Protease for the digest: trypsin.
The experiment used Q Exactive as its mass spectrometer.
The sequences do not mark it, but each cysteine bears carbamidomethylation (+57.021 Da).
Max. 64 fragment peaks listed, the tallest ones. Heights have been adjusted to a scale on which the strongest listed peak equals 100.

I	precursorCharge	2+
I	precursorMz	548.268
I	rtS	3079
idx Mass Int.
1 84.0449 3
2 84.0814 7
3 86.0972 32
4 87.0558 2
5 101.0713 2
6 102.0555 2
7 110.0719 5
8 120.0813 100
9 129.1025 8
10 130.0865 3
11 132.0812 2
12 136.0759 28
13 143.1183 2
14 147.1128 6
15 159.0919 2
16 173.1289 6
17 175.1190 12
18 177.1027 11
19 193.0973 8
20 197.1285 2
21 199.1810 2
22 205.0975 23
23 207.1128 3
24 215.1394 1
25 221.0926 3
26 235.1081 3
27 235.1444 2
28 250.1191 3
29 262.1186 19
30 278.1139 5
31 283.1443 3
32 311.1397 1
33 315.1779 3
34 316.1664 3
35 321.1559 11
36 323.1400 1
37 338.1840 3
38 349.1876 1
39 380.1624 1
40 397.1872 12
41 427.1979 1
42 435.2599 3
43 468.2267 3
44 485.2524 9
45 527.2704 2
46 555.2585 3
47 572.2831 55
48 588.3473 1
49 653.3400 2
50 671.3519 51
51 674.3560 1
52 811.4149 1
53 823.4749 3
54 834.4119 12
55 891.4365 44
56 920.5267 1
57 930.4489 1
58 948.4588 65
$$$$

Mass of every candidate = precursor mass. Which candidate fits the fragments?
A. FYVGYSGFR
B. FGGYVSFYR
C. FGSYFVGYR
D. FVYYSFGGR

Answer: B

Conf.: near certain, 99%
Peaks accounted for: 120.0813 imm F | 136.0759 imm Y | 175.1190 y_1+ | 177.1027 a_2+ | 193.0973 internal GY-CO | 205.0975 b_2+ | 207.1128 internal SF-CO | 221.0926 internal GY | 235.1081 internal SF | 262.1186 b_3+ | 278.1139 internal GGY | 283.1443 internal FY-CO | 311.1397 internal FY | 321.1559 y_2-NH3+ | 338.1840 y_2+ | 468.2267 y_3-NH3+ | 485.2524 y_3+ | 555.2585 y_4-NH3+ | 572.2831 y_4+ | 653.3400 y_5-H2O+ | 671.3519 y_5+ | 834.4119 y_6+ | 891.4365 y_7+ | 930.4489 y_8-H2O+ | 948.4588 y_8+